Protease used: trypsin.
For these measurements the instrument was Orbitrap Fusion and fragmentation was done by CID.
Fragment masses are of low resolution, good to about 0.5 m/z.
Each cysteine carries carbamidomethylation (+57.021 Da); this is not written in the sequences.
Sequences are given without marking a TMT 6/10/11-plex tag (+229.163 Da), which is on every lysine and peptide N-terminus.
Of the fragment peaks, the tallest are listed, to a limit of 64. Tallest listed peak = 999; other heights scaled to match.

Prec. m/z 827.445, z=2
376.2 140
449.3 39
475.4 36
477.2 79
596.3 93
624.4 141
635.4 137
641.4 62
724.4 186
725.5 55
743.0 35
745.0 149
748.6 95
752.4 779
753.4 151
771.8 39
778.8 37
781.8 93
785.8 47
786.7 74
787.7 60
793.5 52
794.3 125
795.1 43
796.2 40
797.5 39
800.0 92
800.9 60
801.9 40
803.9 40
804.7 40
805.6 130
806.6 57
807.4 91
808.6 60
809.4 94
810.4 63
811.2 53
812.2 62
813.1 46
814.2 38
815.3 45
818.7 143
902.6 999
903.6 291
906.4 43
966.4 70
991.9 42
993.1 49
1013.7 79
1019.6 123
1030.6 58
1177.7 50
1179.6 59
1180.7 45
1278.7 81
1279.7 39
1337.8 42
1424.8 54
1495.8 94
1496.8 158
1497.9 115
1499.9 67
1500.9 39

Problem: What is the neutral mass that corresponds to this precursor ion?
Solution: 1652.875 Da, found by subtracting 1.00728 from the m/z and multiplying the difference by 2.

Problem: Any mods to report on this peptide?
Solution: No, nothing to report.

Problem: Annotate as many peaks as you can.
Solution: 376.2 is y1 +K, 475.4 is y2 +V, 635.4 is y3 +C, 748.6 is y4 +L, 805.6 is y5 +G, 902.6 is y6 +P, 1030.6 is y7 +Q, 1177.7 is y8 +F, 1337.8 is y9 +C, 477.2 is b2 +SC, 624.4 is b3 +F, 752.4 is b4 +Q, 906.4 is b6 +PG, 1019.6 is b7 +L, 1179.6 is b8 +C, 1278.7 is b9 +V, 1013.7 is y7-NH3, 449.3 is a2, 596.3 is a3, 724.4 is a4, 818.7 is precursor-H2O++, 753.4 is b4 isotope, 806.6 is y5 isotope, 903.6 is y6 isotope, 1180.7 is b8 isotope, 1279.7 is b9 isotope

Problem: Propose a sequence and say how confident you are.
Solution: SCFQPGLCVK
Confidence: 99%